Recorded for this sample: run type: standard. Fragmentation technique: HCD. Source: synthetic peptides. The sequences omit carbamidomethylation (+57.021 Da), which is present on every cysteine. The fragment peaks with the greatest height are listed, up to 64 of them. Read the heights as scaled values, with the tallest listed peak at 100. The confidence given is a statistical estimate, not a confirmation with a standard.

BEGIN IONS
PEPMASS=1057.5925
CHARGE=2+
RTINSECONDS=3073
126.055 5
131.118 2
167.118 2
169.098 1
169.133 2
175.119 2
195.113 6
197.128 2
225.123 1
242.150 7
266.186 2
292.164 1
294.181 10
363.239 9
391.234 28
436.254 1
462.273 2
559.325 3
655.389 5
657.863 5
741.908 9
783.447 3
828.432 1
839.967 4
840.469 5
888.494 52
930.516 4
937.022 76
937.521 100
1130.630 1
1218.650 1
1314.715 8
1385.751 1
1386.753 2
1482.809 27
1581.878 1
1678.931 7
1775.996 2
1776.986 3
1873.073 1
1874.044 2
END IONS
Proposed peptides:
* LQPPPVPAPSSLFGAPAQALR (very strong)
Modified residues: none | Monoisotopic mass: 2113.1684 Da | Mass error: +1.0 ppm | Matched intensity: 95% | Order not shown by the fragments: L1-Q2, P9-S10, S11-L12, G14-A15, P16-L20
Peak assignments: {"y19++ M+1": 937.52, "y19++": 937.02, "y18++": 888.49, "internal PPPV": 391.23, "y15": 1482.81, "internal PPV": 294.18, "y15++": 741.91, "y13": 1314.72, "b2": 242.15, "y17": 1678.93, "internal PP": 195.11, "y13++": 657.86, "y6": 655.39, "y17++ M+1": 840.47, "y17++": 839.97, "y9": 930.52, "internal PPPVPA": 559.33, "y8": 783.45, "y18 M+1": 1776.99, "internal PV-CO": 169.13, "y18": 1776.00, "internal PV": 197.13, "internal PP-CO": 167.12, "internal PPVPA": 462.27, "y1": 175.12, "y14 M+1": 1386.75, "y14": 1385.75, "b2-NH3": 225.12, "b4": 436.25, "y11": 1130.63, "internal PA": 169.10, "internal PPP": 292.16, "y16": 1581.88}